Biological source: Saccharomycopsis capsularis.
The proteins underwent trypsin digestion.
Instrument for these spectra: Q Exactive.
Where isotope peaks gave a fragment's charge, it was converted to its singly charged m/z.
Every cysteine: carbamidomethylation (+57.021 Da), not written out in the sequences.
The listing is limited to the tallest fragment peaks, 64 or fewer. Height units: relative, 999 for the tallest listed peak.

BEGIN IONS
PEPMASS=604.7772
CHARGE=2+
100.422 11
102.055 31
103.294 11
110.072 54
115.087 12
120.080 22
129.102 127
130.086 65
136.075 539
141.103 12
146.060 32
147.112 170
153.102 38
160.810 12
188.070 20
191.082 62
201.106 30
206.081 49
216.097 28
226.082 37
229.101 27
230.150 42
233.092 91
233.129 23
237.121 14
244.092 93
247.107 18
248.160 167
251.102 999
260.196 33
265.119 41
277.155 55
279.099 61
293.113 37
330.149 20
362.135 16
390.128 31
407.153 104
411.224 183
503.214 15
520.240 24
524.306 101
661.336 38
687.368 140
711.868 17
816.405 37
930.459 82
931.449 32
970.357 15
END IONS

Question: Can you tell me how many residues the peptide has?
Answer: A total of 9 residues.

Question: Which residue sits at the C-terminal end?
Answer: K = lysine.

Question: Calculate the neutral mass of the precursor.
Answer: From (m/z − 1.00728) × 2 we get 1207.540 Da.

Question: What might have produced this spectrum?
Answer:
1. DYNEYLYTK, 0.99

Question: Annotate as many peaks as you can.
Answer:
102.055  imm. E
129.102  y1-H2O
130.086  y1-NH3
136.075  imm. Y
147.112  y1
216.097  internal-NE-CO
226.082  internal-NE-H2O
230.150  y2-H2O
237.121  internal-YT-CO
244.092  internal-NE
247.107  internal-YT-H2O
248.160  y2
251.102  a2
265.119  internal-YT
277.155  internal-YL
279.099  b2
293.113  internal-EY
407.153  internal-YNE
411.224  y3
520.240  internal-NEYL
524.306  y4
687.368  y5
816.405  y6
930.459  y7

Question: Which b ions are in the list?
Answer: b2.

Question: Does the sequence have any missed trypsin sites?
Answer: Zero missed sites.

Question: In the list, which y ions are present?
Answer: y1, y2, y3, y4, y5, y6 and y7.

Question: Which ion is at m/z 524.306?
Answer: The identity of the m/z 524.306 peak is y4: the last 4 residues (LYTK), charge 1+.